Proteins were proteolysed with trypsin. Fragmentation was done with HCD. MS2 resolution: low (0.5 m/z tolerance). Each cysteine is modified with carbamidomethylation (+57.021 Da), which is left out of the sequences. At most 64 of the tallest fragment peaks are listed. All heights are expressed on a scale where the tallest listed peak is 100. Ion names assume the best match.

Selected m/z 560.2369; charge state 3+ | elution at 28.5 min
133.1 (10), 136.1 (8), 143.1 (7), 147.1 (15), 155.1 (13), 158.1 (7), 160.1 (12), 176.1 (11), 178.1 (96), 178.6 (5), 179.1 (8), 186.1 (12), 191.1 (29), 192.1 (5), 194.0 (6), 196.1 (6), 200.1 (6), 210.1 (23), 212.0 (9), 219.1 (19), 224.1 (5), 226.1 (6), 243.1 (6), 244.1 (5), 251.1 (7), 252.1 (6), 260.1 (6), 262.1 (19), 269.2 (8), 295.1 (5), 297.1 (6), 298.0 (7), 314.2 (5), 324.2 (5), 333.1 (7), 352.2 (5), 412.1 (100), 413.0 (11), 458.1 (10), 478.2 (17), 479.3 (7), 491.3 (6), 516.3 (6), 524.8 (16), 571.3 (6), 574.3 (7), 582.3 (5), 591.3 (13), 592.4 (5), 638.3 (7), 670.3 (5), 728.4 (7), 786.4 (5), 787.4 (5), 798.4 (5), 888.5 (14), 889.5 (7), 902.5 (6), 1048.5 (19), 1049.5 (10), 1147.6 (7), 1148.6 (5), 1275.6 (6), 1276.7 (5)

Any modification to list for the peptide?
Yes, oxidation on M1.

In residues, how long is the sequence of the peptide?
It has 15 residues.

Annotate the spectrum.
y1 147.1; a2 191.1; y3^2 196.1; b2 219.1; y2 262.1; b3 333.1; y4 478.2; y4 M+1 479.3; y8^2 524.8; y5 591.3; y11^2 638.3; y6 728.4; y7 888.5; y7 M+1 889.5; y8 1048.5; y8 M+1 1049.5; y9 1147.6; y9 M+1 1148.6; y11 1275.6; y11 M+1 1276.7

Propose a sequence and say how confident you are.
M(ox)ANAGAVCCHLSEDK
Match confidence: very high, 99%
Other contenders: none in contention

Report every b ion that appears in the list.
b2 and b3.

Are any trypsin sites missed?
No site was missed.

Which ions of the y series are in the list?
y1, y2, y3, y4, y5, y6, y7, y8, y9 and y11.